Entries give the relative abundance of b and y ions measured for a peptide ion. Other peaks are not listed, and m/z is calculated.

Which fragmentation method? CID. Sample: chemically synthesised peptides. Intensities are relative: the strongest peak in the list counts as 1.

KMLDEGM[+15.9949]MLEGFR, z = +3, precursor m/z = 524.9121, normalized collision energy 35
	peak(175.119, 0.11) "y1"
	peak(187.117, 0.04) "b3 2+"
	peak(190.108, 0.01) "y3 2+"
	peak(254.629, 0.02) "y4 2+"
	peak(260.143, 0.08) "b2"
	peak(309.152, 0.01) "b5 2+"
	peak(311.171, 0.17) "y5 2+"
	peak(322.187, 0.09) "y2"
	peak(337.663, 0.02) "b6 2+"
	peak(373.227, 0.11) "b3"
	peak(376.692, 0.17) "y6 2+"
	peak(379.209, 0.59) "y3"
	peak(411.180, 0.20) "b7 2+"
	peak(450.209, 0.10) "y7 2+"
	peak(476.700, 0.45) "b8 2+"
	peak(478.720, 0.12) "y8 2+"
	peak(488.254, 0.15) "b4"
	peak(508.251, 0.95) "y4"
	peak(533.242, 0.20) "b9 2+"
	peak(543.241, 0.08) "y9 2+"
	peak(597.764, 0.81) "b10 2+"
	peak(600.755, 0.08) "y10 2+"
	peak(617.296, 0.09) "b5"
	peak(621.336, 1.00) "y5"
	peak(626.275, 0.13) "b11 2+"
	peak(674.318, 0.17) "b6"
	peak(699.809, 0.08) "b12 2+"
	peak(722.817, 0.16) "y12 2+"
	peak(752.376, 0.09) "y6"
	peak(821.353, 0.25) "b7"
	peak(899.411, 0.01) "y7"
	peak(952.394, 0.28) "b8"
	peak(956.433, 0.01) "y8"
	peak(1065.478, 0.04) "b9"
	peak(1085.475, 0.01) "y9"
	peak(1251.542, 0.01) "b11"

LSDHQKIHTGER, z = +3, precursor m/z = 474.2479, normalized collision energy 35
	peak(175.119, 0.04) "y1"
	peak(181.095, 0.01) "y3 2+"
	peak(201.123, 0.03) "b2"
	peak(227.108, 0.01) "b4 2+"
	peak(291.138, 0.02) "b5 2+"
	peak(300.148, 0.03) "y5 2+"
	peak(304.162, 0.01) "y2"
	peak(316.150, 0.01) "b3"
	peak(355.185, 0.01) "b6 2+"
	peak(356.690, 0.02) "y6 2+"
	peak(361.183, 0.03) "y3"
	peak(420.738, 0.04) "y7 2+"
	peak(453.209, 0.06) "b4"
	peak(462.231, 1.00) "y4"
	peak(480.257, 0.02) "b8 2+"
	peak(484.767, 0.03) "y8 2+"
	peak(530.780, 0.01) "b9 2+"
	peak(553.297, 0.09) "y9 2+"
	peak(559.291, 0.10) "b10 2+"
	peak(581.268, 0.04) "b5"
	peak(599.290, 0.03) "y5"
	peak(610.810, 0.11) "y10 2+"
	peak(623.812, 0.06) "b11 2+"
	peak(654.326, 0.09) "y11 2+"
	peak(709.363, 0.01) "b6"
	peak(712.374, 0.01) "y6"
	peak(822.447, 0.01) "b7"
	peak(840.469, 0.01) "y7"
	peak(959.506, 0.01) "b8"
	peak(968.527, 0.01) "y8"
	peak(1117.575, 0.01) "b10"

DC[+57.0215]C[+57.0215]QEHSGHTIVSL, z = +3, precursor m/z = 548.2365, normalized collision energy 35
	peak(219.134, 0.13) "y2"
	peak(276.065, 0.02) "b2"
	peak(318.202, 0.02) "y3"
	peak(335.200, 0.01) "y6 2+"
	peak(363.711, 0.01) "y7 2+"
	peak(407.227, 0.01) "y8 2+"
	peak(415.631, 0.02) "b6 2+"
	peak(431.286, 0.01) "y4"
	peak(436.096, 0.07) "b3"
	peak(459.147, 0.01) "b7 2+"
	peak(475.756, 0.07) "y9 2+"
	peak(532.334, 0.02) "y5"
	peak(540.278, 0.11) "y10 2+"
	peak(556.188, 0.01) "b9 2+"
	peak(564.154, 0.01) "b4"
	peak(604.307, 0.01) "y11 2+"
	peak(606.711, 0.06) "b10 2+"
	peak(663.254, 0.20) "b11 2+"
	peak(669.393, 0.01) "y6"
	peak(684.322, 0.16) "y12 2+"
	peak(693.197, 0.03) "b5"
	peak(712.788, 1.00) "b12 2+"
	peak(726.414, 0.01) "y7"
	peak(756.304, 0.72) "b13 2+"
	peak(764.338, 0.02) "y13 2+"
	peak(813.446, 0.01) "y8"
	peak(830.256, 0.01) "b6"
	peak(917.288, 0.01) "b7"
	peak(950.505, 0.01) "y9"
	peak(974.309, 0.01) "b8"
	peak(1079.548, 0.01) "y10"
	peak(1111.368, 0.01) "b9"
	peak(1212.416, 0.01) "b10"

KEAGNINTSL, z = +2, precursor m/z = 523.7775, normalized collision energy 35
	peak(219.134, 0.56) "y2"
	peak(258.145, 0.10) "b2"
	peak(307.169, 0.01) "b6 2+"
	peak(320.182, 0.18) "y3"
	peak(329.182, 0.14) "b3"
	peak(364.190, 0.02) "b7 2+"
	peak(386.203, 0.07) "b4"
	peak(414.714, 0.20) "b8 2+"
	peak(434.225, 0.39) "y4"
	peak(458.230, 0.93) "b9 2+"
	peak(500.246, 0.32) "b5"
	peak(547.309, 0.36) "y5"
	peak(613.330, 0.61) "b6"
	peak(661.352, 0.04) "y6"
	peak(718.373, 0.15) "y7"
	peak(727.373, 0.33) "b7"
	peak(789.410, 0.19) "y8"
	peak(828.421, 1.00) "b8"
	peak(915.453, 0.43) "b9"
	peak(918.453, 0.08) "y9"

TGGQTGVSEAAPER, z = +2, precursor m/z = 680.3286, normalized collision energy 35
	peak(216.098, 0.01) "b3"
	peak(304.162, 0.01) "y2"
	peak(344.156, 0.06) "b4"
	peak(380.185, 0.01) "y7 2+"
	peak(401.214, 1.00) "y3"
	peak(445.204, 0.05) "b5"
	peak(458.230, 0.01) "y9 2+"
	peak(472.251, 0.34) "y4"
	peak(502.226, 0.03) "b6"
	peak(508.754, 0.01) "y10 2+"
	peak(543.289, 0.22) "y5"
	peak(572.783, 0.03) "y11 2+"
	peak(601.294, 0.23) "b7"
	peak(629.805, 0.01) "y13 2+"
	peak(672.331, 0.19) "y6"
	peak(688.326, 0.01) "b8"
	peak(759.363, 0.66) "y7"
	peak(817.369, 0.06) "b9"
	peak(858.432, 0.14) "y8"
	peak(888.406, 0.15) "b10"
	peak(915.453, 0.31) "y9"
	peak(959.443, 0.56) "b11"
	peak(1016.501, 0.25) "y10"
	peak(1056.496, 0.01) "b12"
	peak(1144.559, 0.01) "y11"
	peak(1185.538, 0.04) "b13"
	peak(1201.581, 0.01) "y12"
	peak(1258.602, 0.01) "y13"

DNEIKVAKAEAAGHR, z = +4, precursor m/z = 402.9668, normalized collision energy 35
	peak(123.738, 0.01) "y3 3+"
	peak(156.593, 0.12) "y2 2+"
	peak(171.096, 0.02) "y5 3+"
	peak(175.119, 0.23) "y1"
	peak(185.103, 0.30) "y3 2+"
	peak(214.110, 0.01) "y6 3+"
	peak(220.622, 0.18) "y4 2+"
	peak(230.077, 0.32) "b2"
	peak(237.789, 0.03) "y7 3+"
	peak(256.140, 0.25) "y5 2+"
	peak(280.488, 0.15) "y8 3+"
	peak(300.171, 0.03) "b8 3+"
	peak(300.653, 0.03) "b5 2+"
	peak(304.167, 0.34) "y9 3+"
	peak(312.178, 0.22) "y2"
	peak(320.662, 0.03) "y6 2+"
	peak(323.850, 0.06) "b9 3+"
	peak(337.189, 0.96) "y10 3+"
	peak(350.187, 0.03) "b6 2+"
	peak(356.180, 0.42) "y7 2+"
	peak(359.120, 0.27) "b3"
	peak(366.865, 0.05) "b10 3+"
	peak(369.199, 1.00) "y3"
	peak(379.888, 0.60) "y11 3+"
	peak(385.706, 0.23) "b7 2+"
	peak(414.223, 0.02) "b12 3+"
	peak(417.582, 0.98) "y12 3+"
	peak(420.228, 0.33) "y8 2+"
	peak(433.230, 0.05) "b13 3+"
	peak(440.236, 0.34) "y4"
	peak(455.746, 0.40) "y9 2+"
	peak(460.597, 0.92) "y13 3+"
	peak(472.204, 0.20) "b4"
	peak(485.272, 0.08) "b9 2+"
	peak(505.281, 0.54) "y10 2+"
	peak(511.274, 0.32) "y5"
	peak(549.793, 0.09) "b10 2+"
	peak(569.328, 0.18) "y11 2+"
	peak(585.312, 0.18) "b11 2+"
	peak(600.299, 0.02) "b5"
	peak(620.830, 0.03) "b12 2+"
	peak(625.870, 0.04) "y12 2+"
	peak(640.316, 0.08) "y6"
	peak(690.391, 0.01) "y13 2+"
	peak(699.367, 0.06) "b6"
	peak(711.353, 0.08) "y7"
	peak(770.404, 0.08) "b7"
	peak(839.448, 0.01) "y8"
	peak(898.499, 0.01) "b8"
	peak(969.536, 0.01) "b9"

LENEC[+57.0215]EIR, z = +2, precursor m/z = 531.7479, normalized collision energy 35
	peak(175.119, 0.06) "y1"
	peak(243.134, 0.27) "b2"
	peak(288.203, 0.13) "y2"
	peak(289.142, 0.01) "y4 2+"
	peak(353.663, 0.01) "y5 2+"
	peak(357.177, 0.04) "b3"
	peak(410.685, 0.13) "y6 2+"
	peak(417.246, 0.07) "y3"
	peak(475.206, 0.04) "y7 2+"
	peak(486.219, 0.08) "b4"
	peak(577.276, 0.23) "y4"
	peak(646.250, 0.02) "b5"
	peak(706.319, 0.14) "y5"
	peak(775.293, 0.05) "b6"
	peak(820.362, 1.00) "y6"
	peak(888.377, 0.06) "b7"
	peak(949.404, 0.06) "y7"

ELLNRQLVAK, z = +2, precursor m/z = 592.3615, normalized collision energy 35
	peak(218.150, 0.32) "y2"
	peak(243.134, 0.05) "b2"
	peak(313.685, 0.01) "b5 2+"
	peak(317.218, 0.14) "y3"
	peak(356.218, 0.01) "b3"
	peak(357.735, 0.01) "y6 2+"
	peak(414.756, 0.05) "y7 2+"
	peak(430.302, 0.05) "y4"
	peak(434.256, 0.10) "b7 2+"
	peak(470.261, 0.21) "b4"
	peak(471.298, 0.19) "y8 2+"
	peak(483.790, 0.06) "b8 2+"
	peak(519.309, 0.02) "b9 2+"
	peak(527.840, 0.50) "y9 2+"
	peak(558.361, 0.05) "y5"
	peak(626.362, 0.06) "b5"
	peak(714.462, 0.05) "y6"
	peak(754.421, 0.11) "b6"
	peak(828.505, 0.13) "y7"
	peak(867.505, 0.35) "b7"
	peak(941.589, 0.12) "y8"
	peak(966.573, 1.00) "b8"
	peak(1037.610, 0.61) "b9"
	peak(1054.673, 0.08) "y9"

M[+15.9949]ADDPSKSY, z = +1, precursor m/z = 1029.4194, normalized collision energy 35
	peak(334.107, 0.01) "b3"
	peak(397.208, 0.05) "y3"
	peak(449.134, 0.11) "b4"
	peak(484.240, 0.03) "y4"
	peak(546.186, 0.01) "b5"
	peak(581.293, 1.00) "y5"
	peak(633.218, 0.10) "b6"
	peak(696.320, 0.20) "y6"
	peak(761.313, 0.18) "b7"
	peak(811.347, 0.06) "y7"
	peak(848.345, 0.19) "b8"
	peak(882.384, 0.01) "y8"

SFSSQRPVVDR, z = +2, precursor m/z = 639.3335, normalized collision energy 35
	peak(235.108, 0.04) "b2"
	peak(290.146, 0.03) "y2"
	peak(293.171, 0.01) "y5 2+"
	peak(322.140, 0.02) "b3"
	peak(347.169, 0.01) "b6 2+"
	peak(371.222, 0.02) "y6 2+"
	peak(389.214, 0.03) "y3"
	peak(395.696, 0.01) "b7 2+"
	peak(409.172, 0.01) "b4"
	peak(435.251, 0.02) "y7 2+"
	peak(445.230, 0.01) "b8 2+"
	peak(478.767, 0.04) "y8 2+"
	peak(488.283, 0.02) "y4"
	peak(522.283, 0.04) "y9 2+"
	peak(537.230, 0.02) "b5"
	peak(552.278, 0.01) "b10 2+"
	peak(585.336, 0.47) "y5"
	peak(693.331, 0.20) "b6"
	peak(741.437, 0.01) "y6"
	peak(790.384, 0.01) "b7"
	peak(869.495, 0.02) "y7"
	peak(889.453, 0.06) "b8"
	peak(956.527, 0.01) "y8"
	peak(988.521, 0.09) "b9"
	peak(1043.559, 0.01) "y9"
	peak(1103.548, 1.00) "b10"

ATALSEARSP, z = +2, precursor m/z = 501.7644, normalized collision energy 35
	peak(173.092, 0.04) "b2"
	peak(203.103, 0.24) "y2"
	peak(244.129, 0.11) "b3"
	peak(280.145, 0.01) "y5 2+"
	peak(323.661, 0.01) "y6 2+"
	peak(357.213, 0.28) "b4"
	peak(359.204, 0.20) "y3"
	peak(380.203, 0.05) "y7 2+"
	peak(400.717, 0.05) "b8 2+"
	peak(415.722, 0.17) "y8 2+"
	peak(430.241, 0.47) "y4"
	peak(444.233, 0.32) "b9 2+"
	peak(444.245, 0.32) "b5"
	peak(466.246, 0.04) "y9 2+"
	peak(559.283, 0.36) "y5"
	peak(573.288, 0.16) "b6"
	peak(644.325, 0.09) "b7"
	peak(646.315, 1.00) "y6"
	peak(759.400, 0.26) "y7"
	peak(800.426, 0.57) "b8"
	peak(830.437, 0.17) "y8"
	peak(887.458, 0.46) "b9"
	peak(931.484, 0.01) "y9"

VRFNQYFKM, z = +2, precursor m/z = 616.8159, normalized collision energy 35
	peak(256.177, 0.03) "b2"
	peak(259.148, 0.01) "b4 2+"
	peak(278.153, 0.13) "y2"
	peak(323.177, 0.01) "b5 2+"
	peak(403.245, 0.01) "b3"
	peak(404.709, 0.04) "b6 2+"
	peak(425.222, 0.07) "y3"
	peak(478.243, 0.03) "b7 2+"
	peak(489.231, 0.01) "y7 2+"
	peak(517.288, 0.05) "b4"
	peak(542.290, 0.05) "b8 2+"
	peak(567.282, 0.02) "y8 2+"
	peak(588.285, 0.16) "y4"
	peak(645.347, 0.16) "b5"
	peak(716.344, 0.01) "y5"
	peak(808.410, 0.42) "b6"
	peak(830.387, 0.01) "y6"
	peak(955.478, 1.00) "b7"
	peak(977.455, 0.03) "y7"
	peak(1083.573, 0.09) "b8"

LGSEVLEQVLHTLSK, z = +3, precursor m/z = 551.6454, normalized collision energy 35
	peak(171.113, 0.04) "b2"
	peak(234.145, 0.01) "y2"
	peak(258.145, 0.02) "b3"
	peak(293.171, 0.02) "y5 2+"
	peak(347.229, 0.01) "y3"
	peak(349.713, 0.02) "y6 2+"
	peak(387.187, 0.02) "b4"
	peak(399.248, 0.02) "y7 2+"
	peak(448.277, 0.03) "y4"
	peak(463.277, 0.04) "y8 2+"
	peak(486.256, 0.03) "b5"
	peak(527.798, 0.11) "y9 2+"
	peak(599.340, 0.01) "b6"
	peak(603.330, 0.01) "b11 2+"
	peak(633.874, 0.39) "y11 2+"
	peak(653.854, 0.01) "b12 2+"
	peak(698.396, 0.20) "y12 2+"
	peak(698.420, 0.20) "y6"
	peak(710.396, 0.02) "b13 2+"
	peak(728.383, 0.01) "b7"
	peak(741.912, 0.94) "y13 2+"
	peak(753.912, 0.01) "b14 2+"
	peak(770.422, 1.00) "y14 2+"
	peak(797.488, 0.02) "y7"
	peak(856.441, 0.01) "b8"
	peak(925.547, 0.01) "y8"
	peak(955.509, 0.01) "b9"
	peak(1054.589, 0.01) "y9"
	peak(1068.594, 0.01) "b10"
	peak(1167.673, 0.01) "y10"
	peak(1205.652, 0.01) "b11"
	peak(1306.700, 0.01) "b12"
	peak(1395.784, 0.01) "y12"